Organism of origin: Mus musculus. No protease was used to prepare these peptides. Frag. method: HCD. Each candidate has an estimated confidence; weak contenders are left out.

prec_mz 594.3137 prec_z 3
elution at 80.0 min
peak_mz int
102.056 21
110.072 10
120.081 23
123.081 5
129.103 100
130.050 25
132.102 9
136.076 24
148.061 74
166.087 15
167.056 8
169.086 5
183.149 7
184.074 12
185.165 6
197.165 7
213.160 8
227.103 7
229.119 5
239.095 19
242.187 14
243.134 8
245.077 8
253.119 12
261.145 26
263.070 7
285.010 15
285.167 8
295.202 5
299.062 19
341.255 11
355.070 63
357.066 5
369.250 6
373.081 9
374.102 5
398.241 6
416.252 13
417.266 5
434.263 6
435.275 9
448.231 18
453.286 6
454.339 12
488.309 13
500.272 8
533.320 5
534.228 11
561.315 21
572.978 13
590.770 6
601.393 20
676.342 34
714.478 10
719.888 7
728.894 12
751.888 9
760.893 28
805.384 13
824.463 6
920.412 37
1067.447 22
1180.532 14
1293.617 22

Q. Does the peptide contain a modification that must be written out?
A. Modified: yes (oxidation on M8).

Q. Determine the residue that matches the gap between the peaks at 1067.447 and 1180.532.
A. With a residue mass of 113.084, leucine or isoleucine (L/I) matches the gap of 113.085.

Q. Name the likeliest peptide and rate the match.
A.
- RQYLDEDM(+15.99)LLKVLE | secure

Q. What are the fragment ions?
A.
148.061: y1 +E
261.145: y2 +L
488.309: y4 +KV
601.393: y5 +L
714.478: y6 +L
285.167: b2 +RQ
448.231: b3 +Y
561.315: b4 +L
676.342: b5 +D
805.384: b6 +E
920.412: b7 +D
1067.447: b8 +M(+15.99)
534.228: b8 2+
1180.532: b9 +L
590.770: b9 2+
1293.617: b10 +L
760.893: b12 2+ +KV
130.050: y1-H2O
243.134: y2-H2O
751.888: b12-H2O 2+
533.320: a4
572.978: precursor-CH4SO 3+
185.165: VL-CO internal
213.160: VL internal
229.119: LD internal
242.187: LK internal
245.077: DE internal
263.070: DM(+15.99) internal
341.255: LKV internal
454.339: LLKV internal
102.056: imm. E
136.076: imm. Y

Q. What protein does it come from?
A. Secretogranin-2 (Scg2, Q03517), residues 582 to 595.

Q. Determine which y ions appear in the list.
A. y1, y2, y4, y5 and y6.